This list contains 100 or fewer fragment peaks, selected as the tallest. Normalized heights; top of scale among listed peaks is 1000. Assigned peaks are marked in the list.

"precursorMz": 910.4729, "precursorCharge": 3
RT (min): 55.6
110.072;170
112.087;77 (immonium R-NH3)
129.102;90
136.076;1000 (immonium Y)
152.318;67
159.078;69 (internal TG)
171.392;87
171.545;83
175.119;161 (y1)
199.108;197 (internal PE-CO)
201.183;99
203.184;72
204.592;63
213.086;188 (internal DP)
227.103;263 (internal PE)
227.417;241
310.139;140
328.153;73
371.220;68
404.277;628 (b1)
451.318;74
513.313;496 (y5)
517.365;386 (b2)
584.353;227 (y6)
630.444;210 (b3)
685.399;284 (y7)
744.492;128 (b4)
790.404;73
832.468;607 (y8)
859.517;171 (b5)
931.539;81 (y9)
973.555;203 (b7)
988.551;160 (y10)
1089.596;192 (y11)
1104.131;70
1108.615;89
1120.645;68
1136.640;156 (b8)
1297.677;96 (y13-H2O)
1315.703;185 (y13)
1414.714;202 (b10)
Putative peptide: (+304.21)-VLLNDGGYYDPETGVFTAPLAGR, probability 99%
Modifications: an iTRAQ 8-plex tag on the N-terminus
Calculated monoisotopic mass: 2728.4015 Da
Bond coverage: 16 of 22
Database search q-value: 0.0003

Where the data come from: Sample from Capra hircus. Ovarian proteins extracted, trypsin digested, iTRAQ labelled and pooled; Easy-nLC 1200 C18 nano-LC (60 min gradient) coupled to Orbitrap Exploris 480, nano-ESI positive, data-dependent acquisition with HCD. The sample: strain: Anhui white goat; material: ovary; itraq mix: prepubertal and pubertal ovaries. The protein sample was treated with trypsin for digestion.